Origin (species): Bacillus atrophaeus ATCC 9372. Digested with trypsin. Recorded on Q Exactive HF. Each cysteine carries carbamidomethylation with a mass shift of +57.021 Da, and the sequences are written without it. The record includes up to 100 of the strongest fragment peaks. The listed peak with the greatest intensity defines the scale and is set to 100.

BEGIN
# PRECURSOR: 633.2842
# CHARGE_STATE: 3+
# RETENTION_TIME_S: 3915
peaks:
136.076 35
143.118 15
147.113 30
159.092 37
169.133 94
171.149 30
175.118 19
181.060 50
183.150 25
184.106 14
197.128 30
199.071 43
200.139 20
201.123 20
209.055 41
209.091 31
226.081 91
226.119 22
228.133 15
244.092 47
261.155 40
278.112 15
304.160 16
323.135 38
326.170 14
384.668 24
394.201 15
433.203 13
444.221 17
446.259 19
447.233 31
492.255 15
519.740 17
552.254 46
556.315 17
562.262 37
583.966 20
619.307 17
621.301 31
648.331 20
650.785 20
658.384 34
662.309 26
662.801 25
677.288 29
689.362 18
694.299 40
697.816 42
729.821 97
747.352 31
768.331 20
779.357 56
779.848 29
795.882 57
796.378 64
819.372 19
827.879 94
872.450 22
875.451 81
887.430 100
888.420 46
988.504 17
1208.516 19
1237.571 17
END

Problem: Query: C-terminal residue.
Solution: Lysine, symbol K.

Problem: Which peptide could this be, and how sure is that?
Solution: ENPVASHEM[Oxidation]PLDDWNK
ID confidence: near certain

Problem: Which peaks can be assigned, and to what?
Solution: {"887.430": "y7", "729.821": "y12++", "827.879": "y14++", "226.081": "b2-H2O", "796.378": "y14-CH4SO++ iso1", "795.882": "y14-CH4SO++", "779.357": "y13++", "244.092": "b2", "552.254": "y14+++", "697.816": "y12-CH4SO++", "694.299": "y11++", "261.155": "y2", "323.135": "b3-H2O", "562.262": "y4", "159.092": "imm(W)", "621.301": "internal-PVASHE", "447.233": "y3", "747.352": "y13-CH4SO++", "147.113": "y1", "677.288": "y5", "650.785": "y10++", "819.372": "y14-NH3++", "444.221": "y7++", "492.255": "internal-PVASH", "326.170": "internal-PLD"}